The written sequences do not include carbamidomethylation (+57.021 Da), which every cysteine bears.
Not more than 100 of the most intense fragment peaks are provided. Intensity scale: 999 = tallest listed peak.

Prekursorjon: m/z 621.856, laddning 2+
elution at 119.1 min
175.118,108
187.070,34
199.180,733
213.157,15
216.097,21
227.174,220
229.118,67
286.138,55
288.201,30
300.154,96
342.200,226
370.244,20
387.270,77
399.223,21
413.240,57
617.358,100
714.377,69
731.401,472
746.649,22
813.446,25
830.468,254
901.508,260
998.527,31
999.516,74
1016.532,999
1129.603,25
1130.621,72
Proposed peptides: {"LIDAVNTEVLR": 0.99}
PTMs: none
Elemental formula: C54H95N15O18
Observed mass: 1241.697 Da
Order taken from the database: T7-E8
Labelled peaks:
175.118  y1
288.201  y2
387.270  y3
617.358  y5
731.401  y6
830.468  y7
901.508  y8
1016.532  y9
1129.603  y10
227.174  b2
342.200  b3
413.240  b4
370.244  y3-NH3
714.377  y6-NH3
813.446  y7-NH3
998.527  y9-H2O
999.516  y9-NH3
199.180  a2
187.070  int DA
213.157  int VL
216.097  int NT
229.118  int ID
286.138  int DAV
300.154  int IDA
399.223  int IDAV

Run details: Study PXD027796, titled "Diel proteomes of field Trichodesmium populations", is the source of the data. Recorded for this sample: organism: Trichodesmium; material: colonies of mixed morphology; setting: open ocean surface, subtropical Atlantic; extract: SDS protein extract, tryptic digest. Cleaved with trypsin. Instrument of acquisition: Q Exactive HF.